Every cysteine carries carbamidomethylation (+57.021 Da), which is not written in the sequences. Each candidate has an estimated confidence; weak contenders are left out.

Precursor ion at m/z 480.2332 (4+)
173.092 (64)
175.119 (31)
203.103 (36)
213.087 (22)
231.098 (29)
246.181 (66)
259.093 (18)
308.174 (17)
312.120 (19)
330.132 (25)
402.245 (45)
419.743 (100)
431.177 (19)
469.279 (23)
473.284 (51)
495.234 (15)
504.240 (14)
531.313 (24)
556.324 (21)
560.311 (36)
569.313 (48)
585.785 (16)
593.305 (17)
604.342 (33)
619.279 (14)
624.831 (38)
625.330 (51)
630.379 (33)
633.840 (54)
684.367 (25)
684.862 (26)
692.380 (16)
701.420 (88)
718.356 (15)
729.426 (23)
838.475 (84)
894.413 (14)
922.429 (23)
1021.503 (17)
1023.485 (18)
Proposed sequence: EKGHSPEEIYQM(ox)ALNR
Match probability: 0.90
Not ruled out: none
Modified residues: oxidation on M12 | Observed mass: 1916.904 Da
Fragment assignments:
175.119,y1
402.245,y3
473.284,y4
894.413,b8
504.240,b9++
585.785,b10++
556.324,y5-CH4SO
619.279,b6-NH3
495.234,b9-H2O++
Apparently also in the isolation window: ATEEAVHAVEGVVK, charge 3, m/z 480.26; its peaks: b2 173.092, y2 246.181, b4 431.177, y5 531.313, y6 630.379, y7 701.420, y8 838.475

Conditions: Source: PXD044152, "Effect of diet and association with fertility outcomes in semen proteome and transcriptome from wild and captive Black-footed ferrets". Origin (species): Mustela nigripes. Semen pellets lysed in RIPA buffer with protease/phosphatase inhibitors; S-Trap tryptic digestion; C18 nanoLC (60 min) on Orbitrap Exploris 480, data-dependent top-30 HCD acquisition; label-free quantification with MSFragger/IonQuant. Recorded for this sample: material: semen (pooled by diet group); method: C18 nanoLC 60 min, Orbitrap Exploris 480, data-dependent acquisition. Digested with trypsin.